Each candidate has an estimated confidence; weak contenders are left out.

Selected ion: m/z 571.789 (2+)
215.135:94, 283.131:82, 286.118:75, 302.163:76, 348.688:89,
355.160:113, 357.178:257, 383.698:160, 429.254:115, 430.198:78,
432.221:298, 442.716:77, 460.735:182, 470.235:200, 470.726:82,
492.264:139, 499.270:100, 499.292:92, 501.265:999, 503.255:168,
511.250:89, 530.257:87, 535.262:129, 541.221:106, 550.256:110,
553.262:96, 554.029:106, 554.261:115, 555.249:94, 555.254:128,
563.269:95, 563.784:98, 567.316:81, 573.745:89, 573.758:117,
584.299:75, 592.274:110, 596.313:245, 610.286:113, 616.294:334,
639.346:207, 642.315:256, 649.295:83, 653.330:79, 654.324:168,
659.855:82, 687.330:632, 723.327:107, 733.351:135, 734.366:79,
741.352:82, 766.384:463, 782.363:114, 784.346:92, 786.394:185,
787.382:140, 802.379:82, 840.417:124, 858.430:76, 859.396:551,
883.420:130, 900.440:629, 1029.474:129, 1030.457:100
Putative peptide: LENVADPEQK
Assignment confidence: 99%
PTMs: none
Elemental formula: C48H79N13O19
Calculated monoisotopic mass: 1141.5615 Da
Explained intensity: 36%
Bonds covered: 6 of 9
Peak identities:
501.27 y4+
616.29 y5+
687.33 y6+
786.39 y7+
900.44 y8+
1029.47 y9+
357.18 b3+
642.32 b6+
883.42 y8-NH3+
215.14 a2+
563.27 precursor-NH3++
355.16 internal PEQ

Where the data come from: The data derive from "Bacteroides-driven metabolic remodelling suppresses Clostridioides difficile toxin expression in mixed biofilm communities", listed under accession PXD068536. The sample originates from Phocaeicola dorei CL02T00C15. Recorded for this sample: strain: CL02T00C15; medium: SAB+ broth. Enzyme used for proteolysis: trypsin. These spectra were measured on timsTOF Pro.